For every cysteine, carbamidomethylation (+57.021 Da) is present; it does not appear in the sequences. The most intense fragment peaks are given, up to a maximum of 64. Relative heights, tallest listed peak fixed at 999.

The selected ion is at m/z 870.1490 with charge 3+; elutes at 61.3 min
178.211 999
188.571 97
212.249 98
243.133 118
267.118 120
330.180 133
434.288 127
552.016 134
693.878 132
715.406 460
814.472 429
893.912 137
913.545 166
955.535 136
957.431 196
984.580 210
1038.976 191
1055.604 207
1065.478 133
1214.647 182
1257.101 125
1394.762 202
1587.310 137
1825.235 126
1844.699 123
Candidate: KVSPLAVQM[Oxidation]IMPNGAAAVVGLELGAR (outside chance) / KVSPLAVQMIM[Oxidation]PNGAAAVVGLELGAR (outside chance)
Fragment assignments (first sequence): 715.406 -> y7; 814.472 -> y8; 984.580 -> y10; 1055.604 -> y11; 1394.762 -> y15; 1214.647 -> b11; 913.545 -> y9

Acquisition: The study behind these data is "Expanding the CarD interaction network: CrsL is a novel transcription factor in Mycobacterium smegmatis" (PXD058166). Sample: Mycolicibacterium smegmatis. Protease: trypsin. The instrument was Orbitrap Fusion Lumos, and the fragmentation method was HCD.